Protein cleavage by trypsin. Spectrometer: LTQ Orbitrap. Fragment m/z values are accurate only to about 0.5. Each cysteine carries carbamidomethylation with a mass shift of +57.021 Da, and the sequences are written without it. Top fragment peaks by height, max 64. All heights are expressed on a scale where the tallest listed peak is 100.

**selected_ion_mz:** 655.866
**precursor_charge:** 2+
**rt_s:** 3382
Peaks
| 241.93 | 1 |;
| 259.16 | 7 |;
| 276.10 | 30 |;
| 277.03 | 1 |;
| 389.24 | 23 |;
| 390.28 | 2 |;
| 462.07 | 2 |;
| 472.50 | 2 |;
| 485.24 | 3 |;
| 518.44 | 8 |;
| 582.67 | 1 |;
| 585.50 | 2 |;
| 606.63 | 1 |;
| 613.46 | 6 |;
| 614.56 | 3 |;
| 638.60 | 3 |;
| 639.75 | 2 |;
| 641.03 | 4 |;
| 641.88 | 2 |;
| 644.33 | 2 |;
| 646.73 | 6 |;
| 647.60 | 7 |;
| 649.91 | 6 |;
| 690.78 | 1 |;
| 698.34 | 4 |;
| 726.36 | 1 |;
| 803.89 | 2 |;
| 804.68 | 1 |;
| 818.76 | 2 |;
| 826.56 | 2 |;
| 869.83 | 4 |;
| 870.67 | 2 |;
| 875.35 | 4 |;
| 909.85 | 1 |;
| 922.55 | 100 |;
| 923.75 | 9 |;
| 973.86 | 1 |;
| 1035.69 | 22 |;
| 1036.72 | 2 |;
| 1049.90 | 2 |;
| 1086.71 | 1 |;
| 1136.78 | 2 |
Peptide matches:
- FQIPVIQFYR - 0.99
Modified residues: none; Theoretical neutral mass: 1309.7183 Da; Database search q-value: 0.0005; Order not fixed by the main ion series: F1-Q2, P4-V5, F8-R10
Matched peaks: [(259.16, "b2-NH3"), (276.10, "b2"), (389.24, "b3"), (390.28, "b3 isotope"), (485.24, "y3"), (518.44, "y8++"), (585.50, "b5"), (613.46, "y4"), (614.56, "y4 isotope"), (698.34, "b6"), (922.55, "y7"), (1035.69, "y8"), (1036.72, "y8 isotope")]